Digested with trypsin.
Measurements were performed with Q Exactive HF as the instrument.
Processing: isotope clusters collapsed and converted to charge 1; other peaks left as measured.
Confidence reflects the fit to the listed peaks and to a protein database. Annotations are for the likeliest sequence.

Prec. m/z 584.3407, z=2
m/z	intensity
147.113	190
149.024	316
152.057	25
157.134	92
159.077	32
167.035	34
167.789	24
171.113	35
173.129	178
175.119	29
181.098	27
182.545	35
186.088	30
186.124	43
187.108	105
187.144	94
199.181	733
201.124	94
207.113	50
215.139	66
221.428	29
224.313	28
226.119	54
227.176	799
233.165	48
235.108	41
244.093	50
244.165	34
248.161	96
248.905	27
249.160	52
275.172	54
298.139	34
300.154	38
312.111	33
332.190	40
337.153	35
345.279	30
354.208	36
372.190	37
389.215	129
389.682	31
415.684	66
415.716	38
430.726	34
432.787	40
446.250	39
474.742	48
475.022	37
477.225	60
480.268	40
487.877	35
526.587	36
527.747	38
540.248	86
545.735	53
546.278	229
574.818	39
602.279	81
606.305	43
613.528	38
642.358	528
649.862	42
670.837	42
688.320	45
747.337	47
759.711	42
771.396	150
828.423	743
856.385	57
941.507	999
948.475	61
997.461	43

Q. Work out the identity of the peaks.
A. 147.113 y1, 275.172 y2, 389.215 y3, 642.358 y6, 771.396 y7, 828.423 y8, 941.507 y9, 227.176 b2, 372.190 y3-NH3, 199.181 a2, 171.113 internal-LG, 244.093 internal-GEG, 300.154 internal-LGE

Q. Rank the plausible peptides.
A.
#1 ILLGEGPVNQK [0.99]